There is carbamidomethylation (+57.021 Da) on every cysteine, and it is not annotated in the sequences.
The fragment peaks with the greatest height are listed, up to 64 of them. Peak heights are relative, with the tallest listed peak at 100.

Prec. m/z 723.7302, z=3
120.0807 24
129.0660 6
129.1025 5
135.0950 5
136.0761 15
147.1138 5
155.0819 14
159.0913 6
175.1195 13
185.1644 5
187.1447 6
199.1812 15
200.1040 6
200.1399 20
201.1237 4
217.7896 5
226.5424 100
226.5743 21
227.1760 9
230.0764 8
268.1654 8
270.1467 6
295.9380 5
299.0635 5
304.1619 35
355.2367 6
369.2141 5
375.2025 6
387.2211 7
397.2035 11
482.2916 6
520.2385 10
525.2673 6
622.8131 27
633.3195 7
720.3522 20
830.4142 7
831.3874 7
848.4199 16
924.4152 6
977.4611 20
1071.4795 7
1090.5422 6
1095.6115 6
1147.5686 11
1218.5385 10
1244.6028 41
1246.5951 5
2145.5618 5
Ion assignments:
* 175.1195 = y1
* 304.1619 = y2
* 520.2385 = y4
* 633.3195 = y5
* 720.3522 = y6
* 848.4199 = y7
* 977.4611 = y8
* 1090.5422 = y9
* 1147.5686 = y10
* 1244.6028 = y11
* 622.8131 = y11++
* 227.1760 = b2
* 830.4142 = y7-H2O
* 831.3874 = y7-NH3
* 482.2916 = b5-H2O
* 199.1812 = a2
* 129.0660 = internal GA
* 155.0819 = internal PG
* 200.1040 = internal GAA
* 201.1237 = internal LS
* 268.1654 = internal LPG
* 525.2673 = internal PGLEQ
First choice: LLSSVLGAALPGLEQSITDER, probability 0.99
Modified residues: none
Elemental formula: C94H161N25O33
Monoisotopic mass: 2168.1689 Da
Mass error: -0.0 ppm
Bonds covered: 11 of 20
From protein: Mitochondrial import receptor subunit TOM20 (FOMPIDRAFT_1022232, S8EH97)

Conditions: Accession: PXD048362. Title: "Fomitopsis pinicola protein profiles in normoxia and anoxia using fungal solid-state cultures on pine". This one is from Fomitopsis pinicola. Proteins were digested with trypsin. MS/MS acquired on Orbitrap Exploris 480.